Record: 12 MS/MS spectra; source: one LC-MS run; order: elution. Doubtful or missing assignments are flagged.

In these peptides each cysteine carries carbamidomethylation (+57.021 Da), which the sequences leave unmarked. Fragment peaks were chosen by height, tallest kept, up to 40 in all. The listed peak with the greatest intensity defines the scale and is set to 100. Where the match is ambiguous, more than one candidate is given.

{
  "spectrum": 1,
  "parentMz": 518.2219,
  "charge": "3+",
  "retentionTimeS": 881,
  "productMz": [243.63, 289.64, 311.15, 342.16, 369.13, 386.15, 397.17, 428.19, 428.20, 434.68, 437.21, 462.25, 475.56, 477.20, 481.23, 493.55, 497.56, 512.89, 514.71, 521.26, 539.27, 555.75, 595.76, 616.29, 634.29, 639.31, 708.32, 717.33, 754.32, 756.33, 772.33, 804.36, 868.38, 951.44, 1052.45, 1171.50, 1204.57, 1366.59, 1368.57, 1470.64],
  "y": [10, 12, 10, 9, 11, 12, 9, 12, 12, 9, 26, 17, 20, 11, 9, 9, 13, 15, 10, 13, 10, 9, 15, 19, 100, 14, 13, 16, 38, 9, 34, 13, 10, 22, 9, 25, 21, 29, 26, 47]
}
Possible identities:
1) GEIHTM[Oxidation]SM[Oxidation]DGGVMR (confidence 90%)
Matched peaks: y4 = 462.25; y6 = 634.29; y8 = 868.38; y8^2+ = 434.68; y12 = 1366.59; b4 = 437.21; b7 = 772.33; y6-18 = 616.29; y7-64 = 717.33; y8-64 = 804.36; y10-64 = 1052.45; b7-18 = 754.32; internal HTM[Oxidation] = 386.15

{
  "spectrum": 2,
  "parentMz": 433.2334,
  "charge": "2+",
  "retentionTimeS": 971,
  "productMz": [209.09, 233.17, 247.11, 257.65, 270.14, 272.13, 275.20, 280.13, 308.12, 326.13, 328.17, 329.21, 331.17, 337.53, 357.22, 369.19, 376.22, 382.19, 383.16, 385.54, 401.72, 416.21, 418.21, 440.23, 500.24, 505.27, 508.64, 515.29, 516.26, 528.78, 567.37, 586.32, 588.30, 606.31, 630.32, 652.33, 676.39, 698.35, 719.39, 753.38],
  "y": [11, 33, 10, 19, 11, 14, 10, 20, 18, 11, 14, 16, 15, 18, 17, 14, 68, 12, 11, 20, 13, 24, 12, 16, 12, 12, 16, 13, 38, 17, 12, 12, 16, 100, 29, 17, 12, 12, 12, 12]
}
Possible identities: unassigned

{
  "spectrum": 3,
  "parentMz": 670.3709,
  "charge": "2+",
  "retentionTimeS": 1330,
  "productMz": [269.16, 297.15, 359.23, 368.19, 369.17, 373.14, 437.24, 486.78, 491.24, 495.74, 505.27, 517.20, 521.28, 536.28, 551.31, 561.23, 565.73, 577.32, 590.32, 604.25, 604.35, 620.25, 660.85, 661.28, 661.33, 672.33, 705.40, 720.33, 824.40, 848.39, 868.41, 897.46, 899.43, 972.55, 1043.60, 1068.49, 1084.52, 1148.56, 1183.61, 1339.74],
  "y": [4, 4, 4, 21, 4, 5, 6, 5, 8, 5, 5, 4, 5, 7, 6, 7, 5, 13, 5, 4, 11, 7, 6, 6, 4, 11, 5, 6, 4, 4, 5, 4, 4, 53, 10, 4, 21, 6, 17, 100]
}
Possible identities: not identified

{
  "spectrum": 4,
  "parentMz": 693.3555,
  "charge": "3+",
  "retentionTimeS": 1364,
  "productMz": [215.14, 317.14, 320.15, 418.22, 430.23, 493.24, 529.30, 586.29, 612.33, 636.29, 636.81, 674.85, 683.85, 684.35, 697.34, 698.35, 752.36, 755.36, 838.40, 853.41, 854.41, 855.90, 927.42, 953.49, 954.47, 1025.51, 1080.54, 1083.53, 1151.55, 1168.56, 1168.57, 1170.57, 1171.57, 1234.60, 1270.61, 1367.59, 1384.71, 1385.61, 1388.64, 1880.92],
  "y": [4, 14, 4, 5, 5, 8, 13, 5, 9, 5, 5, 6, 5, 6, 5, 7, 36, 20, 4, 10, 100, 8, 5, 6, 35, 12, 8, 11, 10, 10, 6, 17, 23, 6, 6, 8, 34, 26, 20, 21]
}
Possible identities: unidentified

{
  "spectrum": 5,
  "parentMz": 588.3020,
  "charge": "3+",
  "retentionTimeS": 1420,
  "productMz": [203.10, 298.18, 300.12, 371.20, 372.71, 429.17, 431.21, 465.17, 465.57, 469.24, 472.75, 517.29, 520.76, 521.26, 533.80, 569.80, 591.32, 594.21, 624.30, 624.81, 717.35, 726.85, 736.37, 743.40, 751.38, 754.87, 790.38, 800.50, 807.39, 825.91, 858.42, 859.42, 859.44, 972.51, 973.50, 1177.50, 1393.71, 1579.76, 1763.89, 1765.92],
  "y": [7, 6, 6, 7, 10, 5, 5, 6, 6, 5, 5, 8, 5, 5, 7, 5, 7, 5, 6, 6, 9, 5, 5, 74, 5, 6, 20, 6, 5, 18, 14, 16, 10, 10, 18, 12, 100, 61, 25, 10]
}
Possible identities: no peptide assigned

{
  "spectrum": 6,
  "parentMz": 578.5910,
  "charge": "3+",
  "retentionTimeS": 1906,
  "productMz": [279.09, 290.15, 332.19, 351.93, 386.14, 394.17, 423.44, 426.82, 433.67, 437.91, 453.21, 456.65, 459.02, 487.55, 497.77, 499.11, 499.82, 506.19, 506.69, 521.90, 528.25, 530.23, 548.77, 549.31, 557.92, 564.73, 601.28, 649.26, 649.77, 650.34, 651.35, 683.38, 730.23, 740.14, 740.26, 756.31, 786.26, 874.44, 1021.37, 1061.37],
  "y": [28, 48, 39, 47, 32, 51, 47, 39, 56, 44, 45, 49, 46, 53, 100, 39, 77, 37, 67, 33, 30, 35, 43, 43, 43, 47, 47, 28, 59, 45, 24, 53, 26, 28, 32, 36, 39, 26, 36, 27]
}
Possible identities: no confident match

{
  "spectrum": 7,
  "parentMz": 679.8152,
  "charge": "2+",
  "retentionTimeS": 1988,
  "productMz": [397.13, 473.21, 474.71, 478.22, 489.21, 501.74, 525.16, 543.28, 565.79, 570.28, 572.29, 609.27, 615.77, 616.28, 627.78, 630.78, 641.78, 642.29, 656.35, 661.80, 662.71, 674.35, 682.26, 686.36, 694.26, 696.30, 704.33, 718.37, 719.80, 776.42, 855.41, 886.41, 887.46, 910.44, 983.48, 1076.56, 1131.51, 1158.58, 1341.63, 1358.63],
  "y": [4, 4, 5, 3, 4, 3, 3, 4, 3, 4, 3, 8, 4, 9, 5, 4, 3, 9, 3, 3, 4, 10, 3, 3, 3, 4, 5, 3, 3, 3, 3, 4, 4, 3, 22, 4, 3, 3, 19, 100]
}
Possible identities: not identified

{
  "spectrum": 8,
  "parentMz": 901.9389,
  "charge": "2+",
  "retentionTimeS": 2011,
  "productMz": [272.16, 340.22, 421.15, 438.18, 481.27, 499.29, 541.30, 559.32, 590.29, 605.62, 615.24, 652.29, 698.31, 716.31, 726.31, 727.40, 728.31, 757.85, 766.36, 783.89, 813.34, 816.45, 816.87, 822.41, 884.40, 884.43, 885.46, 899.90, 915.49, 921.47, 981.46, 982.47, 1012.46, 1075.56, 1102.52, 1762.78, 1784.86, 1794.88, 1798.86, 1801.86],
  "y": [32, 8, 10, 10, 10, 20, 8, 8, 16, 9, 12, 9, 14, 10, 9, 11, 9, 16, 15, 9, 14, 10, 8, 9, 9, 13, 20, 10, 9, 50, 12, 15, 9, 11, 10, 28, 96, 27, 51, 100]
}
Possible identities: no reliable match

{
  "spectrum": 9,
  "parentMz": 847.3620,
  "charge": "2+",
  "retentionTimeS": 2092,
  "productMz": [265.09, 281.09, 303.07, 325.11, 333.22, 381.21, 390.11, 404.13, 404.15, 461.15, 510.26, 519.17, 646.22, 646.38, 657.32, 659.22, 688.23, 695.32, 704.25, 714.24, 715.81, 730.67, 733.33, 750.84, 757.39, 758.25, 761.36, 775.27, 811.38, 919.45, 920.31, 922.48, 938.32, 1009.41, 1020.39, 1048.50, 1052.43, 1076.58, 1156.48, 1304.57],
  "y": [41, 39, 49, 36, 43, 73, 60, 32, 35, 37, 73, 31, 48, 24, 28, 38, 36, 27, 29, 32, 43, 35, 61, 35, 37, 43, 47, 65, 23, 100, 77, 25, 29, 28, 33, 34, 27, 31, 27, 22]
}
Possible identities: not identified

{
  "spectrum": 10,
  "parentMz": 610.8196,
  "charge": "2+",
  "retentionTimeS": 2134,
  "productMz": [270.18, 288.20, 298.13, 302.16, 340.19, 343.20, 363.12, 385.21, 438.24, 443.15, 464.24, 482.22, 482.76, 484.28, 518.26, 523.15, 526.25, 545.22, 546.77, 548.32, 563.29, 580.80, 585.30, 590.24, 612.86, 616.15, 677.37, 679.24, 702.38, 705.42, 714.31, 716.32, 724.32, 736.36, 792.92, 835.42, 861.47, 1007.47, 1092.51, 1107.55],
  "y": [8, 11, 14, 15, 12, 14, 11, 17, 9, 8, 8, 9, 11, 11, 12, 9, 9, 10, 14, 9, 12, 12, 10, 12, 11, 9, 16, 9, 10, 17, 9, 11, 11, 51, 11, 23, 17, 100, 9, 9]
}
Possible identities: no confident match
A peptide near this m/z would explain some peaks: LVGDVAFDEVR/2 at m/z 610.32, with b3 = 270.18; b4 = 385.21; b5 = 484.28; y4 = 518.26; b7 = 702.38; y6 = 736.36

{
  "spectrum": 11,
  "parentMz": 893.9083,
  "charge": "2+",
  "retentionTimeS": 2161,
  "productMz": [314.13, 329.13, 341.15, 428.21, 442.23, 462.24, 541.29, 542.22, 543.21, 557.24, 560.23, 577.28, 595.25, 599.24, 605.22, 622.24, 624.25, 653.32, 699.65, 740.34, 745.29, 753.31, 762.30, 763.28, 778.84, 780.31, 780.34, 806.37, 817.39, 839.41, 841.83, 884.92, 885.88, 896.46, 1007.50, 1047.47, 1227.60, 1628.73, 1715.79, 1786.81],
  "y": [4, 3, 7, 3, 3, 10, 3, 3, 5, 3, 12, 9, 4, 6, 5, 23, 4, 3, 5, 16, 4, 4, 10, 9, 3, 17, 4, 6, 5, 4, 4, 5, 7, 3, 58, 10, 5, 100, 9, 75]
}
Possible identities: no peptide assigned

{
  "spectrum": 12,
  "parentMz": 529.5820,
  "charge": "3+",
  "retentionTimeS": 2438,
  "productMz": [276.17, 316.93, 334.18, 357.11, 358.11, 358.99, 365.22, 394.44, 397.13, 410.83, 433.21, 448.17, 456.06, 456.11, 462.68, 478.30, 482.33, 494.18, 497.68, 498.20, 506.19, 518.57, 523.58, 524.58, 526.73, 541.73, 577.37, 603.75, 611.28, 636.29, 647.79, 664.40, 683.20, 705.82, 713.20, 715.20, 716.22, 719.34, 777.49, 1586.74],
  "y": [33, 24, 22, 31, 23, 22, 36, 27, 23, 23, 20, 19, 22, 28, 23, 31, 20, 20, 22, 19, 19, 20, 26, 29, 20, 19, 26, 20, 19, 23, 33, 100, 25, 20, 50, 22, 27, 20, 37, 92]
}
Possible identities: unassigned

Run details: Source species: Caulobacter vibrioides NA1000. Protease used: trypsin. Acquisition instrument: timsTOF Pro.